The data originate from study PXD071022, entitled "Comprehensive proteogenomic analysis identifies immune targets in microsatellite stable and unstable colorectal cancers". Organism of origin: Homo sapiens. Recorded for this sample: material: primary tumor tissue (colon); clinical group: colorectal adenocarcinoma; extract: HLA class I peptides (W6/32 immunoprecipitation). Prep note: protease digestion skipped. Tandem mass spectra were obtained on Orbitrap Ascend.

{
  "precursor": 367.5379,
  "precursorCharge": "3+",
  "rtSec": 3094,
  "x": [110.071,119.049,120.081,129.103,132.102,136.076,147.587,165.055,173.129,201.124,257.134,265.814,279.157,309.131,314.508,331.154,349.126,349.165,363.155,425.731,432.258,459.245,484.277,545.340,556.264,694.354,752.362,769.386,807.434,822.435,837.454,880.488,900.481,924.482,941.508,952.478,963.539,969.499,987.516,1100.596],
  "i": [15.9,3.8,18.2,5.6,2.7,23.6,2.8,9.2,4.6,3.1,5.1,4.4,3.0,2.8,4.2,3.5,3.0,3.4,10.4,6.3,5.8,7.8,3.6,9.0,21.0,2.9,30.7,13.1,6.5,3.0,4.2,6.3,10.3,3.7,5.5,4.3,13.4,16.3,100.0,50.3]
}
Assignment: HRFDGRISI (prob. 99%)
PTMs: none | Formula: C48H77N17O13 | Calculated monoisotopic mass: 1099.5887 Da | Mass error: +2.9 ppm | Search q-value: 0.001 | Measured neutral mass: 1099.592 Da | Stretches of unproven order: F3-D4, G5-R6, I7-S8
Peak assignments:
1100.596,p
752.362,b6-NH3
556.264,b4
120.081,F immonium
969.499,b8
110.071,H immonium
963.539,y8
769.386,b6
545.340,y5
807.434,y7
941.508,a8
952.478,b8-NH3
201.124,y2-H2O
147.587,b2 2+
132.102,y1